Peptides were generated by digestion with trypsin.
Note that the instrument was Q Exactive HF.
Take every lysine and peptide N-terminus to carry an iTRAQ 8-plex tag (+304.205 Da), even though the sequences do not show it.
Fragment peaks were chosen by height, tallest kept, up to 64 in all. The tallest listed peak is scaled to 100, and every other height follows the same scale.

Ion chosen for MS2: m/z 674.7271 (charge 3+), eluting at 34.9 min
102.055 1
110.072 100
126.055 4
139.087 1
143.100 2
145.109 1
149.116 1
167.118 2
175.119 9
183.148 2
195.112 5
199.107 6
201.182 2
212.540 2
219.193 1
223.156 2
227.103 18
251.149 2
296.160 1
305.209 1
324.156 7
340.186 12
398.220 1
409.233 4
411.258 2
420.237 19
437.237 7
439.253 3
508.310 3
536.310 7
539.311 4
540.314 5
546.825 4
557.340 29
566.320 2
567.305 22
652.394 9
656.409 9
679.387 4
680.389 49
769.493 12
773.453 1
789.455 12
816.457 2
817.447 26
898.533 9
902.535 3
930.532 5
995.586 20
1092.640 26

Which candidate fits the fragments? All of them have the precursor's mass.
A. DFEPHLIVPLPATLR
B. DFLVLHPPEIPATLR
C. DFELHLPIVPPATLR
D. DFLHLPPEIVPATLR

Chosen: D (DFLHLPPEIVPATLR). b and y ion matches: 4 for A, 5 for B, 4 for C and 14 for D.

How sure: near certain
Fragment assignments:
imm H	110.07
b3	680.39
y5	557.34
b4	817.45
y10	1092.64
b2	567.31
y9	995.59
b1	420.24
internal PE	227.10
y7	769.49
internal PEI	340.19
a4	789.46
y6	656.41
y1	175.12
a3	652.39
y8	898.53
internal LPPE	437.24
internal PPE	324.16
internal PPEIV	536.31
internal PE-CO	199.11
y5-NH3	540.31
b5	930.53
internal PP	195.11
a2	539.31
b4^2	409.23
y10^2	546.83
internal PEIV	439.25
a5	902.54
internal LH	251.15
internal PP-CO	167.12
internal LH-CO	223.16
imm E	102.06
internal FLH	398.22
cleaved tag	305.21